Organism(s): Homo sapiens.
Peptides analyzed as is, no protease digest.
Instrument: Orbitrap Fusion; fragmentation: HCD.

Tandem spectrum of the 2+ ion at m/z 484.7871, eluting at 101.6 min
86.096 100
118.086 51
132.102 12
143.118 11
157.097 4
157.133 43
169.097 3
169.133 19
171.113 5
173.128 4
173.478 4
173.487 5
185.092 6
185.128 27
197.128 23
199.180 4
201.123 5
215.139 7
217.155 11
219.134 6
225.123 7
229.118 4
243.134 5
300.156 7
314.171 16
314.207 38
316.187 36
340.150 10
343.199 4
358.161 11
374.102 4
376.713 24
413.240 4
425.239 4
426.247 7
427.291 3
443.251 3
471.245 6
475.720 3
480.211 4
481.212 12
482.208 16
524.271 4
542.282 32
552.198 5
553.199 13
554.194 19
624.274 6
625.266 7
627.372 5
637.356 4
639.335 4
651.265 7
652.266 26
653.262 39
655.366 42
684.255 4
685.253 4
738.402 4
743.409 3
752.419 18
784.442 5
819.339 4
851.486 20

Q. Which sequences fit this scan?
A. AIEIDIPVV (almost certain)

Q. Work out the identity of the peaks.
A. y1 118.086, y2 217.155, y3 314.207, y4 427.291, y7 784.442, b2 185.128, b3 314.171, b5 542.282, b6 655.366, b7 752.419, b8 851.486, b5-H2O 524.271, b6-H2O 637.356, a2 157.133, a6 627.372, internal PV-CO 169.133, internal PV 197.128, internal ID-CO 201.123, internal IE-CO 215.139, internal IE-H2O 225.123, internal ID 229.118, internal IE 243.134, internal EID-H2O 340.150, internal EID 358.161, internal DIPV 425.239, internal IEID 471.245, L/I immonium 86.096